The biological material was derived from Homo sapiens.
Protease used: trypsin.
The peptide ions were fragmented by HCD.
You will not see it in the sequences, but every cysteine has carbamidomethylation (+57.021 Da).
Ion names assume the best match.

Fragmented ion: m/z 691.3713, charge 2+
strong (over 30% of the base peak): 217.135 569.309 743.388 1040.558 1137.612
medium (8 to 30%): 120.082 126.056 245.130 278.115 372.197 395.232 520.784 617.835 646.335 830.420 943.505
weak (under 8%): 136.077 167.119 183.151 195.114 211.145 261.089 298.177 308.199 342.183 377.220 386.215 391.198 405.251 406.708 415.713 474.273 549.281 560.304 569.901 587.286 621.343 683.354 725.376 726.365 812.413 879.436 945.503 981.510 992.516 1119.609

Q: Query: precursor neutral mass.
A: Neutral mass = 2 × (m/z − 1.00728) = 1380.728 Da.

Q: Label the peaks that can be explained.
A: {"imm F": 120.082, "imm Y": 136.077, "internal PP-CO": 167.119, "internal PL-CO": 183.151, "internal PP": 195.114, "internal PL": 211.145, "a2": 217.135, "b2": 245.130, "internal PLS": 298.177, "internal PPL": 308.199, "b3": 342.183, "y7 2+": 372.197, "y4": 386.215, "internal PPLS": 395.232, "internal PPPL": 405.251, "y8-H2O 2+": 406.708, "y8 2+": 415.713, "y10 2+": 520.784, "y5": 549.281, "y11-H2O 2+": 560.304, "y11 2+": 569.309, "y12 2+": 617.835, "b6-H2O": 621.343, "y6": 646.335, "y7-NH3": 726.365, "y7": 743.388, "y8-H2O": 812.413, "y8": 830.420, "y9": 943.505, "y10": 1040.558, "y11-H2O": 1119.609, "y11": 1137.612}

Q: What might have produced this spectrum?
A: FPPPLSPPYGPGR
Match confidence: 99%
Competing matches: none

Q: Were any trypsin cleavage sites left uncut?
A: There are none.

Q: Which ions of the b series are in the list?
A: b2 and b3.